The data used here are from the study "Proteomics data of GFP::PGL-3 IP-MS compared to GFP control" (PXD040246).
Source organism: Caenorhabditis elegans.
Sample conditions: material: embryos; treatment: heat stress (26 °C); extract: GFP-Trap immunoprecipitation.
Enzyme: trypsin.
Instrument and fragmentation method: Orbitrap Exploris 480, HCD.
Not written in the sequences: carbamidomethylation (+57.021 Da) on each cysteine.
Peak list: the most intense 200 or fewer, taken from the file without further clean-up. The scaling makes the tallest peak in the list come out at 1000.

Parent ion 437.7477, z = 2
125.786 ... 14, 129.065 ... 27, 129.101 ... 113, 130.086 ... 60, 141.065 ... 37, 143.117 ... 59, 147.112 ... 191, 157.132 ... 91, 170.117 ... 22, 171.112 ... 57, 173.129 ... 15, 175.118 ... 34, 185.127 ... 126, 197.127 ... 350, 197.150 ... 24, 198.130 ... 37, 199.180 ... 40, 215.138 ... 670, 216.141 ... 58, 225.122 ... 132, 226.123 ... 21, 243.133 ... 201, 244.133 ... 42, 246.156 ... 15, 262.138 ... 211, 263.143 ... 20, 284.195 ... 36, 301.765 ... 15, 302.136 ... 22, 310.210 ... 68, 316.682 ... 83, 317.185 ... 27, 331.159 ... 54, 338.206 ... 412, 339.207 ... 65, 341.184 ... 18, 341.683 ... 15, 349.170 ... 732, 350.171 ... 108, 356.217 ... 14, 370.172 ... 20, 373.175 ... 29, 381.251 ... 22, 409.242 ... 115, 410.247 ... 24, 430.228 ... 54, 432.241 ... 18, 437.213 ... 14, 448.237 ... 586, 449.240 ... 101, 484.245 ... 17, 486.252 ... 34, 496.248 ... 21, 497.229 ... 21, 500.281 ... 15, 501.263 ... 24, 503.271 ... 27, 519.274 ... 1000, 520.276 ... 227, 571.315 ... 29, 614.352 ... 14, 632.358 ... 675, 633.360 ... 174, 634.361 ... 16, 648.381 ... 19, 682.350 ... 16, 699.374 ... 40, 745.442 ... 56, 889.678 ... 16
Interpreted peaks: 147.11: y1, 262.14: y2, 349.17: y3, 448.24: y4, 519.27: y5, 632.36: y6, 316.68: y6(2+), 745.44: y7, 243.13: b2, 356.22: b3, 129.10: y1-H2O, 130.09: y1-NH3, 331.16: y3-H2O, 430.23: y4-H2O, 501.26: y5-H2O, 614.35: y6-H2O, 225.12: b2-H2O, 338.21: b3-H2O, 409.24: b4-H2O, 215.14: a2, 143.12: int AV-CO, 157.13: int LA-CO, 171.11: int AV, 185.13: int LA, 284.20: int LAV, 216.14: a2 M+1, 226.12: b2-H2O M+1, 263.14: y2 M+1, 317.19: y6(2+) M+1, 339.21: b3-H2O M+1, 350.17: y3 M+1, 410.25: b4-H2O M+1, 449.24: y4 M+1, 520.28: y5 M+1, 633.36: y6 M+1, 634.36: y6 M+2
First choice: ELLAVSDK
Est. probability: 99%
Other candidates: none
Modifications: none; Molecular formula: C38H67N9O14; Backbone bonds with an ion: 7 of 7; Organism: Caenorhabditis elegans